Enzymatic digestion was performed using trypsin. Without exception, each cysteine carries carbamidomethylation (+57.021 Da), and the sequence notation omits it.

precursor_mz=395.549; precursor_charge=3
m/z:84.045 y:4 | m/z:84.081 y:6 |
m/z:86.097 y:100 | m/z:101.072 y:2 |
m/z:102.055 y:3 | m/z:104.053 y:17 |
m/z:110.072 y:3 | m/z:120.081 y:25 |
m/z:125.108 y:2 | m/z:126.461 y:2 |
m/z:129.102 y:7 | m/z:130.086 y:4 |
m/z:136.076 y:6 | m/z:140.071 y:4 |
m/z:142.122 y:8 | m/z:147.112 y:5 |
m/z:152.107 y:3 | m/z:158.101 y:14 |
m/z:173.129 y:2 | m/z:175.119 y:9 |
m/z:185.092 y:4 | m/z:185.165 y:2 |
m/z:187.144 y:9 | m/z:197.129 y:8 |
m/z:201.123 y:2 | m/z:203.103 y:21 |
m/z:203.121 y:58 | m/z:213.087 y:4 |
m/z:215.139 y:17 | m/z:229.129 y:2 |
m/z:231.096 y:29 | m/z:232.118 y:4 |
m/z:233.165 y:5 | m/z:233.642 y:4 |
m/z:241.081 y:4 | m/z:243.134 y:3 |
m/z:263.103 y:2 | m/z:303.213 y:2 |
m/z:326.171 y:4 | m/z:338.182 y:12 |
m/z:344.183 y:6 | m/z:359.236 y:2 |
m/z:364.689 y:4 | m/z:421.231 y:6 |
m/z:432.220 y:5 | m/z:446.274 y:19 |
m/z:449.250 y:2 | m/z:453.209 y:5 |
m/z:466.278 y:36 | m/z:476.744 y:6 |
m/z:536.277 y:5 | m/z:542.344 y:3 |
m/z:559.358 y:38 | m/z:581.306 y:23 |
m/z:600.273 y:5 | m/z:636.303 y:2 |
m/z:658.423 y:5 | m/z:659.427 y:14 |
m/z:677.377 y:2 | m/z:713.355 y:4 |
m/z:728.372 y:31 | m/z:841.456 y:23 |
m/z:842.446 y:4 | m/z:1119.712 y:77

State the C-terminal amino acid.
Lysine, written K.

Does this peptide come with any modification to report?
None to report.

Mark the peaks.
y1+ at 147.112, y2+ at 303.213, y3+ at 466.278, y3++ at 233.642, y4+ at 581.306, y5+ at 728.372, y5++ at 364.689, y6+ at 841.456, y6++ at 421.231, y8++ at 536.277, b2+ at 215.139, b3+ at 344.183, y1-H2O+ at 129.102, y1-NH3+ at 130.086, y3-NH3+ at 449.250, y7-H2O++ at 476.744, b2-H2O+ at 197.129, b3-H2O+ at 326.171, a2+ at 187.144, internal TE-CO at 203.103, internal TE-H2O at 213.087, internal TE at 231.096, internal EL at 243.134, internal FD at 263.103, imm. E-H2O at 84.045, imm. K-NH3 at 84.081, imm. L/I at 86.097, imm. E at 102.055, imm. F at 120.081, imm. Y at 136.076

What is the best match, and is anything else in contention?
- LTELFDYRK (almost certain, 99%)